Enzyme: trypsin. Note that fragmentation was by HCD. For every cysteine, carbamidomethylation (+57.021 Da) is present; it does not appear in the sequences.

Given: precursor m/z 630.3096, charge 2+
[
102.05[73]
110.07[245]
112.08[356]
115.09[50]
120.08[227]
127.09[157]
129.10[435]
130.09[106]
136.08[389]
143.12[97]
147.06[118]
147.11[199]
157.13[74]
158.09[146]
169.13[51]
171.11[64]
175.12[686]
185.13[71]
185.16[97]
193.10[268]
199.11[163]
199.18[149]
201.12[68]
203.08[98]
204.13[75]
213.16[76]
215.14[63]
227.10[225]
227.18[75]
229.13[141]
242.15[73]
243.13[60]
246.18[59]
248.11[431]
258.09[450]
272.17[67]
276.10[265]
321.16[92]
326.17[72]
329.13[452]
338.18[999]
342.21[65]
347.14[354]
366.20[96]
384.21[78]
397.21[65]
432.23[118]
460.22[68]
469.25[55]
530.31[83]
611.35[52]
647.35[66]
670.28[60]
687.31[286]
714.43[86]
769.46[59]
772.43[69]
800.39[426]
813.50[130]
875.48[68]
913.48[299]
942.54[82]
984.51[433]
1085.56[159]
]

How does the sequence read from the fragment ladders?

For precursor m/z 630.3096 and charge 2+: neutral mass 1258.605 Da.

Stepping through the y ions from the C-terminus, beginning from water plus a proton (19.018):
y1 175.12: +156.10 = R
y2 338.18: +163.06 = Y
y? 687.31: +349.13 = a gap, perhaps W + Y
y? 800.39: +113.08 = L/I
y? 913.48: +113.09 = L/I
y? 984.51: +71.03 = A
y? 1085.56: +101.05 = T
From the end of the y ladder to the whole peptide (MH+): 174.05 = perhaps S + S

b ladder, starting at 1.007 for a proton, read from the N-terminus:
b2 276.10: +275.09 = a gap, perhaps M(+15.99) + Q
b3 347.14: +71.04 = A
b4 460.22: +113.08 = L/I

Reading, N- to C-terminus: (174.05 Da)TALL(349.13 Da)YR (unresolved stretches are given as masses). L stands for leucine or isoleucine, which have the same mass.

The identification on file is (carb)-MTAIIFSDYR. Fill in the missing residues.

- (carb)-M: calculated 174.046, observed 174.05
- FSD: calculated 349.127, observed 349.13
The whole peptide comes to 1258.602 Da, against 1258.605 measured.

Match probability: 0.99
Peak labels:
y1 175.12
y2 338.18
y5 687.31
y6 800.39
y7 913.48
y8 984.51
y9 1085.56
b2 276.10
b3 347.14
b4 460.22
y1-NH3 158.09
y2-NH3 321.16
y5-NH3 670.28
b2-H2O 258.09
b3-H2O 329.13
a1 147.06
a2 248.11
a4 432.23
internal-AI-CO 157.13
internal-AI 185.13
internal-II-CO 199.18
internal-II 227.18
F immonium 120.08
Y immonium 136.08